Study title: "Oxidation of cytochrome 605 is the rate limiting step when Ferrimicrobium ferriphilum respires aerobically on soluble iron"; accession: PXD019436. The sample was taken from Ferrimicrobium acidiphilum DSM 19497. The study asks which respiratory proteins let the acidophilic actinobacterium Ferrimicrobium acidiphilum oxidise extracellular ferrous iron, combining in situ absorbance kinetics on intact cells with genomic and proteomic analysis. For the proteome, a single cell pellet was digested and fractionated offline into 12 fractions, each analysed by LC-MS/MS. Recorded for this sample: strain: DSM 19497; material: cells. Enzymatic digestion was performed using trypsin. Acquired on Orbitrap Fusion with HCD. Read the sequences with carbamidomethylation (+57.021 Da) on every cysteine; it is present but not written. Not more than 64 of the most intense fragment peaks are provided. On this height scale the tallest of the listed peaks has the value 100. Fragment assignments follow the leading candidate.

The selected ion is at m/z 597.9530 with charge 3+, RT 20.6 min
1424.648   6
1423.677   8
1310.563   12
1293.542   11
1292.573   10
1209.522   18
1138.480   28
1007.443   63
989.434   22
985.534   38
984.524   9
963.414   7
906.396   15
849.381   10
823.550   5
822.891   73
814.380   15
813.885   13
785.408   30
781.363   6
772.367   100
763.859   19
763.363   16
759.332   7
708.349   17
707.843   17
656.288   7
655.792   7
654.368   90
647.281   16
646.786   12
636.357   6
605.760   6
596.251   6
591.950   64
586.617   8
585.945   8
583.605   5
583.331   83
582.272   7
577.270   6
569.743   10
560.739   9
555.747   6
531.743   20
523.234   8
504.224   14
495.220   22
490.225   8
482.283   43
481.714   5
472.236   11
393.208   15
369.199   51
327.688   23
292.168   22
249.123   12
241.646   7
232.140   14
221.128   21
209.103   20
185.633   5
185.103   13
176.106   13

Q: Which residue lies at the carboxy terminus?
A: Residue: arginine (R).

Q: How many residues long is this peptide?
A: 16 amino acid residues.

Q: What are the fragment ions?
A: 232.14 y2, 369.20 y3, 185.10 y3++, 482.28 y4, 241.65 y4++, 583.33 y5, 292.17 y5++, 654.37 y6, 327.69 y6++, 785.41 y7, 393.21 y7++, 472.24 y9++, 707.84 y13++, 772.37 y14++, 822.89 y15++, 249.12 b2, 849.38 b7, 906.40 b8, 1007.44 b9, 504.22 b9++, 1138.48 b10, 569.74 b10++, 1209.52 b11, 1310.56 b12, 655.79 b12++, 636.36 y6-H2O, 763.36 y14-H2O++, 763.86 y14-NH3++, 813.89 y15-H2O++, 814.38 y15-NH3++, 989.43 b9-H2O, 495.22 b9-H2O++, 560.74 b10-H2O++, 596.25 b11-H2O++, 1293.54 b12-NH3, 646.79 b12-H2O++, 647.28 b12-NH3++, 221.13 a2, 591.95 parent-H2O+++, 656.29 b12++ iso1, 708.35 y13++ iso1

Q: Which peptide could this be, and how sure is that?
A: FTEERGEGTMATIHGR - 99%

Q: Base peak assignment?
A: The peak at m/z 772.367 belongs to y14++, i.e. the last 14 residues (EERGEGTMATIHGR), charge 2+.